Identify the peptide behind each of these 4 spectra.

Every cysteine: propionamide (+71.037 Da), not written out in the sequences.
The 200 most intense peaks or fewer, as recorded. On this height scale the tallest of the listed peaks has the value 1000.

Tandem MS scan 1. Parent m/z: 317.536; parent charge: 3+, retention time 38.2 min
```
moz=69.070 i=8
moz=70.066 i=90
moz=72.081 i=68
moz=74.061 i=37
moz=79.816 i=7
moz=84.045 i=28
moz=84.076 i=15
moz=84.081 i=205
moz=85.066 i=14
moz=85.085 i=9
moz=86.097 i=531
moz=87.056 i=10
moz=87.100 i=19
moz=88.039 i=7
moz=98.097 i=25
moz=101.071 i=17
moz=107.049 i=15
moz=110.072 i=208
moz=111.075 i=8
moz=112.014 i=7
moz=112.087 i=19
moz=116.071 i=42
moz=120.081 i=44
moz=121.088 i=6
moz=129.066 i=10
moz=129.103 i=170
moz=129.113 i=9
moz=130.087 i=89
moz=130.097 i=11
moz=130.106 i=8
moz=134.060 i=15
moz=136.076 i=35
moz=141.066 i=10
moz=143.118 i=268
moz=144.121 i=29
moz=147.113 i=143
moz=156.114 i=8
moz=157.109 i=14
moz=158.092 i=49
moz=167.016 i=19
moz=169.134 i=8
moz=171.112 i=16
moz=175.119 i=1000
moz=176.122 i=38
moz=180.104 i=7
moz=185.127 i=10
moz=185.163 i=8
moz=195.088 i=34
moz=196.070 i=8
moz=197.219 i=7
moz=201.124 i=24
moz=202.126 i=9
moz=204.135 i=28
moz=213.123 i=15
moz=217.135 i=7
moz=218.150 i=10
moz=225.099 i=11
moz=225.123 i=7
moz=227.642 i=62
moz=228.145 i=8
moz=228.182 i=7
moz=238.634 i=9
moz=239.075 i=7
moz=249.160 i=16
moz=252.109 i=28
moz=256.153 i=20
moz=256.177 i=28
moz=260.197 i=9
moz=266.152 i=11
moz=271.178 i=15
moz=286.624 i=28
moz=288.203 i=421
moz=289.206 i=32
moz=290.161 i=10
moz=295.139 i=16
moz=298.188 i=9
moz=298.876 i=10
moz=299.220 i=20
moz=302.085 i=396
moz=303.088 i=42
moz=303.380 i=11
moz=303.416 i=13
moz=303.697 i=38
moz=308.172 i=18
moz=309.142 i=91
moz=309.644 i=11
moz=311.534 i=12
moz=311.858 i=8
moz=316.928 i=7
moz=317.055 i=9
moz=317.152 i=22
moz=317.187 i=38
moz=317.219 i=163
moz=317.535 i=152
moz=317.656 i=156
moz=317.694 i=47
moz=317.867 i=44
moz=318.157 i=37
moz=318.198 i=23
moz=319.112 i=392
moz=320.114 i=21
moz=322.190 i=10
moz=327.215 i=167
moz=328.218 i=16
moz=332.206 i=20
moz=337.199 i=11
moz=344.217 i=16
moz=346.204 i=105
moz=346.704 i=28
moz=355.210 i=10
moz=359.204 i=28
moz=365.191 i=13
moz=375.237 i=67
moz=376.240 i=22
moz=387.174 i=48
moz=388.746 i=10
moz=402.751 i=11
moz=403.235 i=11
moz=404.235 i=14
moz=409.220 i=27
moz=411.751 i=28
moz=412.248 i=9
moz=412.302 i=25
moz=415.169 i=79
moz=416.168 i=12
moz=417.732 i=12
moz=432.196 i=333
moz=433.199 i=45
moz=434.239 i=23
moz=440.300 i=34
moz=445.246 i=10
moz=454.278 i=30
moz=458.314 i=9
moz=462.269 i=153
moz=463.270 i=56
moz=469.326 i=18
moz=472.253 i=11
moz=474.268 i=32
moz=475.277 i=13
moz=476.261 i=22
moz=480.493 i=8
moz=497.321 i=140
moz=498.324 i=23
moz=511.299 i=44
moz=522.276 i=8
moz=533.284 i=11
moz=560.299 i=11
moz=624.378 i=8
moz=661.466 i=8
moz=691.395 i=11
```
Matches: {"RVALGHGLK": 0.99}
Fragment annotation: y1 (147.113); y1(2+) (74.061); y2 (260.197); y4 (454.278); y4(2+) (227.642); y5 (511.299); y5(2+) (256.153); y6 (624.378); b2 (256.177); b3 (327.215); b4 (440.300); b5 (497.321); b7 (691.395); b7(2+) (346.204); b8(2+) (402.751); y1-H2O (129.103); y1-NH3 (130.087); b2-NH3(2+) (120.081); b7-H2O(2+) (337.199); a1 (129.113); a2 (228.182); a3 (299.220); a4 (412.302); a5 (469.326); parent-H2O(3+) (311.534); parent-NH3(3+) (311.858); parent(3+) (317.535); int(GHG) (252.109); int(LGH) (308.172); int(LGHG) (365.191); imm(V) (72.081); imm(K-NH3) (84.081); imm(L/I) (86.097); imm(H) (110.072); imm(R-NH3) (112.087); imm(K-NH3)+i (85.085); imm(L/I)+i (87.100); imm(H)+i (111.075); y4(2+)+i (228.145); parent(3+)+i (317.867); parent(3+)+2i (318.198); b3+i (328.218); b7(2+)+i (346.704); b5+i (498.324)

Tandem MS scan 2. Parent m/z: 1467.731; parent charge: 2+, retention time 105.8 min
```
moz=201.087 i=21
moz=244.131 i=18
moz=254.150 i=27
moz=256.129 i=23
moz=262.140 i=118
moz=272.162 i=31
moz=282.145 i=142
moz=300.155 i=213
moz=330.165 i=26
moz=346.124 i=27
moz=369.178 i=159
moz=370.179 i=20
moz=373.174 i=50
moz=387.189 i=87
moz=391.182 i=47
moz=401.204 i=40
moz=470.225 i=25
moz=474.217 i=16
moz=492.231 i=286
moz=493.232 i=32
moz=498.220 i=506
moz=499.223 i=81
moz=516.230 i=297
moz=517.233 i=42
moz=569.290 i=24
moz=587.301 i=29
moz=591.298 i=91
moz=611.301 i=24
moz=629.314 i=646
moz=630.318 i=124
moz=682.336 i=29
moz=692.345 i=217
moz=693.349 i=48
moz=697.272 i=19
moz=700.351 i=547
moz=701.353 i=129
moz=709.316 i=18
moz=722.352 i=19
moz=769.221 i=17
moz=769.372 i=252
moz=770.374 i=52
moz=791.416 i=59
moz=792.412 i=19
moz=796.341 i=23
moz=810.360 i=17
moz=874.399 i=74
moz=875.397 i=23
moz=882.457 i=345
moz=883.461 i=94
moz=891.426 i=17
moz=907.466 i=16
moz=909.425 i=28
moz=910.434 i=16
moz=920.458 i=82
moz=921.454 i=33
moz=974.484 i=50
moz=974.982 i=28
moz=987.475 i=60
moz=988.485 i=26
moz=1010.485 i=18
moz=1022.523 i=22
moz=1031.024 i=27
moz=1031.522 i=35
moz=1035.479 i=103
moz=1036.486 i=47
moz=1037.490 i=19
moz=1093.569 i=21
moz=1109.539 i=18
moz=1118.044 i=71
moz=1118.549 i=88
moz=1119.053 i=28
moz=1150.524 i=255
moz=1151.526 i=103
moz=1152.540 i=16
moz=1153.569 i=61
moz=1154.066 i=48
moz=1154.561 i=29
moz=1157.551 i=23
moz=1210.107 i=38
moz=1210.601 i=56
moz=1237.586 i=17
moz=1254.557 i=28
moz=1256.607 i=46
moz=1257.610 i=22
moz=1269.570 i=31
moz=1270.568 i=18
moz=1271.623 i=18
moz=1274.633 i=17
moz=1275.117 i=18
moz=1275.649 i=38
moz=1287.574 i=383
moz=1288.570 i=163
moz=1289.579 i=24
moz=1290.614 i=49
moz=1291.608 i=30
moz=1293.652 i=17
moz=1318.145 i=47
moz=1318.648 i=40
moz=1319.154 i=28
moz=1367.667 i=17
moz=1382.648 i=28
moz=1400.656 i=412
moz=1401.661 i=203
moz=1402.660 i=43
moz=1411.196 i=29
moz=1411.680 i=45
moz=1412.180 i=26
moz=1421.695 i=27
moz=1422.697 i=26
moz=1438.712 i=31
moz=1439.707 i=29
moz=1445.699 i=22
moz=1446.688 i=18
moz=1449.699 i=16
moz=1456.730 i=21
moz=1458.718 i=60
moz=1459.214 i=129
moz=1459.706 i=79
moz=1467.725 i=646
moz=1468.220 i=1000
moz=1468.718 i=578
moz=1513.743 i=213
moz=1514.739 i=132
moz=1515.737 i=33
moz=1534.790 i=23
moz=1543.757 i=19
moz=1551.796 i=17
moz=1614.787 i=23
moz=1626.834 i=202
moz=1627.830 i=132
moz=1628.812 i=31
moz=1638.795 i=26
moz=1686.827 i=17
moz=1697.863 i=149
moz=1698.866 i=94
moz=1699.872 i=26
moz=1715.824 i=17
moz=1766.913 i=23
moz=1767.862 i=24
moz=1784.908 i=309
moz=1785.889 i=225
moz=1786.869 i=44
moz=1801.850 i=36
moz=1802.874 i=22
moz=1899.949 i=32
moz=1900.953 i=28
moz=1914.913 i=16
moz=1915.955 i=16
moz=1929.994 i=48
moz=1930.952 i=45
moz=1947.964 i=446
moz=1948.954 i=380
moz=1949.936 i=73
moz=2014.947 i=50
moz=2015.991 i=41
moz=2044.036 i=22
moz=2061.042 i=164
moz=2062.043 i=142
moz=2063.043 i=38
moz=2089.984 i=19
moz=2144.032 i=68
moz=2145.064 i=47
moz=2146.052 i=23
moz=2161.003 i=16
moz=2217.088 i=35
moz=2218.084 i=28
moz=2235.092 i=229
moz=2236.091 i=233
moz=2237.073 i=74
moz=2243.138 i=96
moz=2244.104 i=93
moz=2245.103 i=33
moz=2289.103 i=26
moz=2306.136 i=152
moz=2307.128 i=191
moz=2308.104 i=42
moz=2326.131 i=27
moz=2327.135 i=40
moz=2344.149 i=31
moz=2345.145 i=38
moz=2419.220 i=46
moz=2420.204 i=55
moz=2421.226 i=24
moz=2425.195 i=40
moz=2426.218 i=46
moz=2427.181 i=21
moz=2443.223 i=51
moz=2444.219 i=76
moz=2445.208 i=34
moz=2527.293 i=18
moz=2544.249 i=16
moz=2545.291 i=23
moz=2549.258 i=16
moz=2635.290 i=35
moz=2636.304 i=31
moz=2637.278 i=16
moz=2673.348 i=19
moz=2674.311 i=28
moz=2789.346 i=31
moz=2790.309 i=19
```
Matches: {"(ac)-ASVSELACIYSALILHDDEVTVTEDK": 0.99}
Fragment annotation: y2 (262.140); y3 (391.182); y4 (492.231); y5 (591.298); y6 (692.345); y7 (791.416); y8 (920.458); y9 (1035.479); y11 (1287.574); y12 (1400.656); y13 (1513.743); y14 (1626.834); y15 (1697.863); y17 (1947.964); y17(2+) (974.484); y18 (2061.042); y18(2+) (1031.024); y19 (2235.092); y19(2+) (1118.044); y20 (2306.136); y20(2+) (1153.569); y21 (2419.220); y21(2+) (1210.107); y22(2+) (1274.633); y23 (2635.290); y23(2+) (1318.145); y24(2+) (1367.667); y25(2+) (1411.196); b2 (201.087); b3 (300.155); b4 (387.189); b5 (516.230); b6 (629.314); b7 (700.351); b8 (874.399); b9 (987.475); b11 (1237.586); b13 (1421.695); b14 (1534.790); b16 (1784.908); b17 (1899.949); b19 (2144.032); b21 (2344.149); b22 (2443.223); b23 (2544.249); y2-H2O (244.131); y3-H2O (373.174); y4-H2O (474.217); y11-H2O (1269.570); y12-H2O (1382.648); y16-NH3 (1767.862); y17-NH3 (1930.952); y18-NH3 (2044.036); y18-NH3(2+) (1022.523); y19-H2O (2217.088); y19-NH3(2+) (1109.539); y20-NH3 (2289.103); b3-H2O (282.145); b4-H2O (369.178); b5-H2O (498.220); b6-H2O (611.301); b7-H2O (682.336); b12-H2O (1290.614); b16-H2O (1766.913); b21-H2O (2326.131); b22-H2O (2425.195); a3 (272.162); parent-H2O(2+) (1458.718); parent-NH3(2+) (1459.214); parent(2+) (1467.725); int(SEL) (330.165); int(TED) (346.124); int(SELA) (401.204); b4-H2O+i (370.179); y4+i (493.232); b5-H2O+i (499.223); b5+i (517.233); b6+i (630.318); y6+i (693.349); b7+i (701.353); b8+i (875.397); y8+i (921.454); y17(2+)+i (974.982); b9+i (988.485); y18(2+)+i (1031.522); y9+i (1036.486); y9+2i (1037.490); y19(2+)+i (1118.549); y19(2+)+2i (1119.053); y20(2+)+i (1154.066); y20(2+)+2i (1154.561); y21(2+)+i (1210.601); y11-H2O+i (1270.568); y11+i (1288.570); y11+2i (1289.579); b12-H2O+i (1291.608); y23(2+)+i (1318.648); y23(2+)+2i (1319.154); y12+i (1401.661); y12+2i (1402.660); b13+i (1422.697); parent-NH3(2+)+i (1459.706); parent(2+)+i (1468.220); parent(2+)+2i (1468.718); y13+i (1514.739); y13+2i (1515.737); y14+i (1627.830); y15+i (1698.866); y15+2i (1699.872); b17+i (1900.953); y17+i (1948.954); y18+i (2062.043); y18+2i (2063.043); y19-H2O+i (2218.084); y19+i (2236.091); y20+i (2307.128); b21-H2O+i (2327.135); b21+i (2345.145); y21+i (2420.204); y21+2i (2421.226); b22-H2O+i (2426.218); b22+i (2444.219); b22+2i (2445.208); y23+i (2636.304)

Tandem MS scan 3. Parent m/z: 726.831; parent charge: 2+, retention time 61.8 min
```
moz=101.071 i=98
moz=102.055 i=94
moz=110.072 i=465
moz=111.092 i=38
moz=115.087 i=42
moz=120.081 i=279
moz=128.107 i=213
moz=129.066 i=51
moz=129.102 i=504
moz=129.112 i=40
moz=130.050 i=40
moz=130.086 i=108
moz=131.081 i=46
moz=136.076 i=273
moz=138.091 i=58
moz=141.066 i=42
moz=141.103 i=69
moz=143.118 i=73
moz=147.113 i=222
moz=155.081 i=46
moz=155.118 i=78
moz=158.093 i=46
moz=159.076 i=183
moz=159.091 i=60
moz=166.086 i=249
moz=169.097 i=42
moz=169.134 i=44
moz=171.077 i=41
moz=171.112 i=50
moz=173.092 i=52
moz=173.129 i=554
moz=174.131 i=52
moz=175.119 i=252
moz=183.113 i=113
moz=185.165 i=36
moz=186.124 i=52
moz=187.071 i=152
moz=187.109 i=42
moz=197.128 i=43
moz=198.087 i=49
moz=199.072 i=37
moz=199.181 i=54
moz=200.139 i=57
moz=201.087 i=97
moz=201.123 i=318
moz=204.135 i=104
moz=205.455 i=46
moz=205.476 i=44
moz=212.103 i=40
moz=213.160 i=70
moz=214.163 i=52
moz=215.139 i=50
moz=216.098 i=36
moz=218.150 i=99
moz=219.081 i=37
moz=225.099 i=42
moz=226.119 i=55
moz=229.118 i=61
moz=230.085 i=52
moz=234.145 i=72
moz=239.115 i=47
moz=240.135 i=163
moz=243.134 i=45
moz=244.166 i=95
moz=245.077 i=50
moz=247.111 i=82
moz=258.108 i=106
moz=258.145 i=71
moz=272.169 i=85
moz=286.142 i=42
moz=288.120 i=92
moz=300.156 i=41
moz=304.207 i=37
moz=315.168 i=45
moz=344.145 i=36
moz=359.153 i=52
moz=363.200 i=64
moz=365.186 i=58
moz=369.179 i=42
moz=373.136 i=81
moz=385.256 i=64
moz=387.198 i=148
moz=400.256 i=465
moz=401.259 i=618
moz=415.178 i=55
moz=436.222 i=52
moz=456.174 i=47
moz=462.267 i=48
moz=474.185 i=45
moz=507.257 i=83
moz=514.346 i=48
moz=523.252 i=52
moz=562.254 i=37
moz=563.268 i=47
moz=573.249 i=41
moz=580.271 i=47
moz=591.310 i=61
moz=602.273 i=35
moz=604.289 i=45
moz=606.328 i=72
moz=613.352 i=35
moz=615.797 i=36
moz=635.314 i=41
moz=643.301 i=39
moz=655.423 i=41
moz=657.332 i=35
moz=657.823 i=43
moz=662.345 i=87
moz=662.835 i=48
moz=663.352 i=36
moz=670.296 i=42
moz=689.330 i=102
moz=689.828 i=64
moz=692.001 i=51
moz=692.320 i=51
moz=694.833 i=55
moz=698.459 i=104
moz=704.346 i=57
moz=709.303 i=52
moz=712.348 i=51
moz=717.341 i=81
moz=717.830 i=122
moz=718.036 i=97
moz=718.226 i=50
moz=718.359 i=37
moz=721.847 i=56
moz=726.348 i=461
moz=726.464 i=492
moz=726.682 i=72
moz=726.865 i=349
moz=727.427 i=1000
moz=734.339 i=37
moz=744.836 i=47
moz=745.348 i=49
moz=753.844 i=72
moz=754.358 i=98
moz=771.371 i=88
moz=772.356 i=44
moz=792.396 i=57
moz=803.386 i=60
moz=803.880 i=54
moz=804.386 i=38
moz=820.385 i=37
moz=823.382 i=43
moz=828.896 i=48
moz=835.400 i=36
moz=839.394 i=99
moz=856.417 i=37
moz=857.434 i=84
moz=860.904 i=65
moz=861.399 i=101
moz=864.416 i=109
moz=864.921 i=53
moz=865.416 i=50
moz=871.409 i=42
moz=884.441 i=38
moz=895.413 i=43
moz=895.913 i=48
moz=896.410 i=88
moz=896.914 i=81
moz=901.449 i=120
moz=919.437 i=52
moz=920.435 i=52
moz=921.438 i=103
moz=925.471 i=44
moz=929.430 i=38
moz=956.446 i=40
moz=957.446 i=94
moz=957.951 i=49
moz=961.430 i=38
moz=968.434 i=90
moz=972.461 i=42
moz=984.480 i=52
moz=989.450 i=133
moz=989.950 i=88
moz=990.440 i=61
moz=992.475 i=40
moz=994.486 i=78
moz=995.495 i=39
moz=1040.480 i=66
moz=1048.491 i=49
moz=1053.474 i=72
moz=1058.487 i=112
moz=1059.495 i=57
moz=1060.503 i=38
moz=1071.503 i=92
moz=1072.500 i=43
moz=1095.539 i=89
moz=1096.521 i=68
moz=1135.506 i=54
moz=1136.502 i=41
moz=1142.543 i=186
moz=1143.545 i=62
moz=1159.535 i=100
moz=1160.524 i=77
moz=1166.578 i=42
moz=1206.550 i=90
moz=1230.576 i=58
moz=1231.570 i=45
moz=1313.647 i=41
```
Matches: {"VM(ox)ASM(ox)FYEVSTR": 0.90}
Fragment annotation: y1 (175.119); y3 (363.200); y4 (462.267); y5 (591.310); y7 (901.449); y8 (1048.491); y9 (1135.506); y10 (1206.550); b2 (247.111); y1-NH3 (158.093); y6-NH3(2+) (369.179); y8-CH4SO (984.480); y10-CH4SO (1142.543); b2-CH4SO (183.113); parent-CH4SO(2+) (694.833); parent-H2O(2+) (717.830); imm(E) (102.055); imm(F) (120.081); imm(R) (129.112); imm(Y) (136.076); y9+i (1136.502); y10-CH4SO+i (1143.545)

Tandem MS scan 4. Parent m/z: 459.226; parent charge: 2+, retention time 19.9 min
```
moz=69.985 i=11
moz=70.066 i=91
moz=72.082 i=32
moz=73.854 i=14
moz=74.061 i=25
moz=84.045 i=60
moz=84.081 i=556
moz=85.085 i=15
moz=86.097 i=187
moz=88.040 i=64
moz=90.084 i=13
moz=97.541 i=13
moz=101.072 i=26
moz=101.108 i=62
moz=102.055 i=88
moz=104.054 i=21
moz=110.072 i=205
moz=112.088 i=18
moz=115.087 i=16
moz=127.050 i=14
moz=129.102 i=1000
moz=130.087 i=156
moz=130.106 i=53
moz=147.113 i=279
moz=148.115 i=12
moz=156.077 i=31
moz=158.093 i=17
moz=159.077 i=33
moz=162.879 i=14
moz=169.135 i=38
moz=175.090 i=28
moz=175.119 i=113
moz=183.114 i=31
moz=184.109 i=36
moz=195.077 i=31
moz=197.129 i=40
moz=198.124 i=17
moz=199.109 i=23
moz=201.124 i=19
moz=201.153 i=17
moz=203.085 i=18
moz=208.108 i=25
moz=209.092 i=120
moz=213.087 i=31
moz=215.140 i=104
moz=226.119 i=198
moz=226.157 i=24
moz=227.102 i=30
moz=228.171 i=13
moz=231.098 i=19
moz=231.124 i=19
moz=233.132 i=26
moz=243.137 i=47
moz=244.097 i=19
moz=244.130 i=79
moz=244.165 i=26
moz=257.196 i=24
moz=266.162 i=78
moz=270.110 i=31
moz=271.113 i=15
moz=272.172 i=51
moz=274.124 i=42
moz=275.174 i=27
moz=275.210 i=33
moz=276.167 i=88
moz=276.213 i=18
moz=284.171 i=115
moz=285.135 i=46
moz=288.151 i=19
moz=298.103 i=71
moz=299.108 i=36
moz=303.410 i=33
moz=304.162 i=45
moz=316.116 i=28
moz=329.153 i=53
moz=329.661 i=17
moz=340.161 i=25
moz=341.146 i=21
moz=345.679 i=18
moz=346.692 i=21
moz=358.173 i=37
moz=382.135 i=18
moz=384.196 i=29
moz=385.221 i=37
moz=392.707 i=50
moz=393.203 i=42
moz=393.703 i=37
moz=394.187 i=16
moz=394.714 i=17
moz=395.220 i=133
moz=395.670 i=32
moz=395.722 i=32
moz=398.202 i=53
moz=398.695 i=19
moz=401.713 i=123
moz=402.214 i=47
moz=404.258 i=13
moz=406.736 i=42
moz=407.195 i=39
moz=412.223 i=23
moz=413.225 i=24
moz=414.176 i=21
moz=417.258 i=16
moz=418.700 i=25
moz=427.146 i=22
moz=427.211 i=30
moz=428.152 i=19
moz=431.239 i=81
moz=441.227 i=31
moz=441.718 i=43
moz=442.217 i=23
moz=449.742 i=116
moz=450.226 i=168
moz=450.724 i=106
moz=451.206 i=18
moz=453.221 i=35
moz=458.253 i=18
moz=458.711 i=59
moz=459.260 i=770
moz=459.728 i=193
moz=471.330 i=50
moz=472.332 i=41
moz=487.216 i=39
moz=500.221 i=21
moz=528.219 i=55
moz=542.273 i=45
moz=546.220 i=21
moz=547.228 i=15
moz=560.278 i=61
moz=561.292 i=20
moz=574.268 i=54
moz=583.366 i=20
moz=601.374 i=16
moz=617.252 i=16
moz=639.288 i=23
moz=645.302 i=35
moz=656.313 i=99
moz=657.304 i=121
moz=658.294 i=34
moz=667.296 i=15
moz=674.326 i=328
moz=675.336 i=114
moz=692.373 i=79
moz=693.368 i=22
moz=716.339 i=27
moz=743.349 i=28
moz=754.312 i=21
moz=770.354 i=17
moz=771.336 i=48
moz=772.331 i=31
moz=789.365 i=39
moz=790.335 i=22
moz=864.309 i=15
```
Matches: {"DKNEFHK": 0.99}
Fragment annotation: y1 (147.113); y2 (284.171); y3 (431.239); y4 (560.278); y5 (674.326); y6(2+) (401.713); b2 (244.130); b3 (358.173); b4 (487.216); b6 (771.336); y1-H2O (129.102); y1-NH3 (130.087); y2-H2O (266.162); y4-H2O (542.273); y5-H2O (656.313); y5-NH3 (657.304); y5-NH3(2+) (329.153); y6-H2O(2+) (392.707); y6-NH3(2+) (393.203); b2-H2O (226.119); b2-NH3 (227.102); b3-H2O (340.161); b3-NH3 (341.146); b5-NH3 (617.252); b6-NH3 (754.312); a1 (88.040); a6 (743.349); parent-H2O(2+) (450.226); int(EFH) (414.176); int(NEFH) (528.219); imm(E-H2O) (84.045); imm(K-NH3) (84.081); imm(K) (101.108); imm(E) (102.055); imm(H) (110.072); imm(K-NH3)+i (85.085); y1-H2O+i (130.106); y1+i (148.115); y6-NH3(2+)+i (393.703); y6(2+)+i (402.214); parent-H2O(2+)+i (450.724)

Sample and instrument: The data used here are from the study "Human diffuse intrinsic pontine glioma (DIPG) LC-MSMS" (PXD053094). The analysed material came from Homo sapiens. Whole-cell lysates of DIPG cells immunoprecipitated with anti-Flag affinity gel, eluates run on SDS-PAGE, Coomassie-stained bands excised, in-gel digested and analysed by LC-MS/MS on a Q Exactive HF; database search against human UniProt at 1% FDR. Recorded for this sample: material: anti-Flag immunoprecipitate from whole-cell lysate; extract: Flag affinity pull-down, SDS-PAGE gel bands. The digesting enzyme was trypsin. Data were collected with HCD fragmentation on Q Exactive HF.